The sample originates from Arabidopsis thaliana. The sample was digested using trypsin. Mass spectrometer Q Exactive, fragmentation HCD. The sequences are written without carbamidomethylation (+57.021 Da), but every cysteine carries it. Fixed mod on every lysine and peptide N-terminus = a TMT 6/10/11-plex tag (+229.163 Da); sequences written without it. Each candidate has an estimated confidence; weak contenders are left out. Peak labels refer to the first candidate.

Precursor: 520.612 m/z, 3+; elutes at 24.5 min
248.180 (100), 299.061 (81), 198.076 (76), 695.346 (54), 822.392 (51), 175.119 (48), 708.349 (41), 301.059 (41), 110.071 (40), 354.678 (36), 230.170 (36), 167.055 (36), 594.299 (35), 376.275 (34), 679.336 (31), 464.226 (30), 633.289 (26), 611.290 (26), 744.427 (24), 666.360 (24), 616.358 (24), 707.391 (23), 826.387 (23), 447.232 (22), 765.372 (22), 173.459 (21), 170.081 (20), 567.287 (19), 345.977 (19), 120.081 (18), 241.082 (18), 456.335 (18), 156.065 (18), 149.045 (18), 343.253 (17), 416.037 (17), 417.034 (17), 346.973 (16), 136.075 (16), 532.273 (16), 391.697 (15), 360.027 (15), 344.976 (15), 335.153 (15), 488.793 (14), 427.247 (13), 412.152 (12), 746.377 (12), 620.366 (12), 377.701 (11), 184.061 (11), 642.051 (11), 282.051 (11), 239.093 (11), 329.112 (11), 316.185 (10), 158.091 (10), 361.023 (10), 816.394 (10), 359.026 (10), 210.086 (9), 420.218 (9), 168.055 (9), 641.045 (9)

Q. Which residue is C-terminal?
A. R, arginine.

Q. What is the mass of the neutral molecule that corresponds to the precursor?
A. Take the m/z, subtract 1.00728, multiply what remains by 3, and you get 1558.814 Da.

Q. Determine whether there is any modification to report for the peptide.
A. No modifications to list.

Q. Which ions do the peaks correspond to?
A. 175.119 y1 | 532.273 y4 | 679.336 y5 | 816.394 y6 | 343.253 b1 | 456.335 b2 | 616.358 b3 | 744.427 b4 | 158.091 y1-NH3 | 464.226 y7-NH3^2+ | 110.071 imm. H | 120.081 imm. F | 230.170 cleaved tag

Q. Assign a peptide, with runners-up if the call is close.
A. LLCQHFELDR (0.99)

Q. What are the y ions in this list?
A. y1, y4, y5 and y6.

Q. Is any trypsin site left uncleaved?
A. Zero missed sites.